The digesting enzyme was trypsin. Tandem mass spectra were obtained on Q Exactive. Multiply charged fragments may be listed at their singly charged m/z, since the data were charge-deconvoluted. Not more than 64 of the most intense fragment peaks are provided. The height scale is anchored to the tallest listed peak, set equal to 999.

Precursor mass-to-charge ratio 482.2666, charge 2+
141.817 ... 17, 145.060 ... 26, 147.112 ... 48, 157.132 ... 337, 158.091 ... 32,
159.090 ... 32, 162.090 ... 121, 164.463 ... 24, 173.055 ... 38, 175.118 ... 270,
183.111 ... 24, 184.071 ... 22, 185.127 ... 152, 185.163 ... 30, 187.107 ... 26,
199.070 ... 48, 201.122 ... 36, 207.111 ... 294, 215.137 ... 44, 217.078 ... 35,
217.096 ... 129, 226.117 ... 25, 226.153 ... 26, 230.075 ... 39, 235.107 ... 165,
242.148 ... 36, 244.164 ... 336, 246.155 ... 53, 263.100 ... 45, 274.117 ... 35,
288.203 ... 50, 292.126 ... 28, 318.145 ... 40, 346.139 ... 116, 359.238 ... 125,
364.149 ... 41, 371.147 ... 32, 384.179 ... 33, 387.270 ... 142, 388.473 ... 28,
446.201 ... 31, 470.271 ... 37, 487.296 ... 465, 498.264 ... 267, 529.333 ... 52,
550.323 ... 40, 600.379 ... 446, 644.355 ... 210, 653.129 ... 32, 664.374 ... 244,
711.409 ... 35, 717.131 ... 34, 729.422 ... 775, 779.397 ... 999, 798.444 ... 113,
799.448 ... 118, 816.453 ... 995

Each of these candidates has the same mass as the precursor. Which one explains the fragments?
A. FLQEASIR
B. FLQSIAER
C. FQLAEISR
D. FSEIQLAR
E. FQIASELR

Final answer: D, FSEIQLAR. The b and y ions that match come to 3 for A, 2 for B, 2 for C, 9 for D and 3 for E.

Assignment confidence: high, 99%
Matched peaks:
175.118 → y1
246.155 → y2
359.238 → y3
487.296 → y4
600.379 → y5
729.422 → y6
816.453 → y7
235.107 → b2
364.149 → b3
158.091 → y1-NH3
470.271 → y4-NH3
711.409 → y6-H2O
798.444 → y7-H2O
217.096 → b2-H2O
346.139 → b3-H2O
207.111 → a2
157.132 → internal LA-CO
185.127 → internal LA
242.148 → internal IQ